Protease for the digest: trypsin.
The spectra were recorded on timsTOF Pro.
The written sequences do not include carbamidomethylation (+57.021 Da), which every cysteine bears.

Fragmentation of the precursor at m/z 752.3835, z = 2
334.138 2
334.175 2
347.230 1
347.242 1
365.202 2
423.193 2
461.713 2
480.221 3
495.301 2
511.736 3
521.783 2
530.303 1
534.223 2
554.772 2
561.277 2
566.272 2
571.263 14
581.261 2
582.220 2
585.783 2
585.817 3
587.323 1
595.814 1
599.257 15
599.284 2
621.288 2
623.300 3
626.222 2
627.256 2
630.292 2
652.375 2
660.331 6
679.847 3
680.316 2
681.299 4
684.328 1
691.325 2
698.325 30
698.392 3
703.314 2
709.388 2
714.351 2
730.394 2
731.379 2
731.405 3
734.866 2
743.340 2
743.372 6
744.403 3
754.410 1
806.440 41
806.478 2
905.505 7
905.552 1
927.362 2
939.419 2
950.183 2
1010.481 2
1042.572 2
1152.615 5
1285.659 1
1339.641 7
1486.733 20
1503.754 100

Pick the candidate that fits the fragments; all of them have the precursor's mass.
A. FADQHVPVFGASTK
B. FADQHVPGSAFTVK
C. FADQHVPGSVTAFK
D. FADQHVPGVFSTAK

Result: B, FADQHVPGSAFTVK. Matched b and y ions per candidate: 10 for A, 14 for B, 12 for C and 11 for D.

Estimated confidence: very high
Peak annotations:
- 334.14: b3
- 347.23: y3
- 461.71: b9-NH3++
- 480.22: internal-DQHV
- 521.78: y10++
- 571.26: a5
- 582.22: b5-NH3
- 585.82: y11++
- 599.26: b5
- 621.29: b12-NH3++
- 652.38: y6
- 680.32: b6-H2O
- 681.30: b6-NH3
- 698.33: b6
- 709.39: y7
- 743.37: prec-H2O++
- 806.44: y8
- 905.51: y9
- 939.42: b9
- 1010.48: b10
- 1042.57: y10
- 1152.62: y11-H2O
- 1285.66: y12
- 1339.64: b13-H2O
- 1503.75: prec